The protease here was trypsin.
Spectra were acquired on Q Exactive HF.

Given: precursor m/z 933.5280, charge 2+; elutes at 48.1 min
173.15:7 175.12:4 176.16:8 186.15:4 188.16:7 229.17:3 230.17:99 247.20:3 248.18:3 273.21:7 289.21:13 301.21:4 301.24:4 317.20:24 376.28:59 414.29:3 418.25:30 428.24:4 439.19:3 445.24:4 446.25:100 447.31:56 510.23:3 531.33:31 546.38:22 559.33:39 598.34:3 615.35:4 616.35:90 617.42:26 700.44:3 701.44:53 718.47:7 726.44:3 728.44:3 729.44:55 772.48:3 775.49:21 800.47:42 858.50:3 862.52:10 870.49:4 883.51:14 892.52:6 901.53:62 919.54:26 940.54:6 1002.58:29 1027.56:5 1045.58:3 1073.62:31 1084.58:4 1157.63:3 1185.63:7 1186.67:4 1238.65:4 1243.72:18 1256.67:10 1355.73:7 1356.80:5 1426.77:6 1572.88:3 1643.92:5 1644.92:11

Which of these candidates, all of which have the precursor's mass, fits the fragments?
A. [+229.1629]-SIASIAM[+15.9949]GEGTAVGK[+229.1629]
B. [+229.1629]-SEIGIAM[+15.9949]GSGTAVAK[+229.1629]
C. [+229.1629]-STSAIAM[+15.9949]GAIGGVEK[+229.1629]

The answer is [+229.1629]-SEIGIAM[+15.9949]GSGTAVAK[+229.1629], option B. Looking at matched b and y ions, we get 4 for A, 14 for B and 3 for C.

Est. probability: 99%
Assigned peaks: cleaved tag 230.17, a1 289.21, b1 317.20, y1 376.28, a2 418.25, b2-H2O 428.24, b2 446.25, y2 447.31, a3 531.33, y3 546.38, b3 559.33, b4-H2O 598.34, b4 616.35, y4 617.42, y5-NH3 701.44, y5 718.47, b5 729.44, a6 772.48, y6 775.49, b6 800.47, y7 862.52, b7-CH4SO 883.51, y8-H2O 901.53, y8 919.54, b8-CH4SO 940.54, y9-CH4SO 1002.58, b9-CH4SO 1027.56, y10-CH4SO 1073.62, b10-CH4SO 1084.58, b11-CH4SO 1185.63, y12-CH4SO 1243.72, b12-CH4SO 1256.67, b13-CH4SO 1355.73, y13-CH4SO 1356.80, b14-CH4SO 1426.77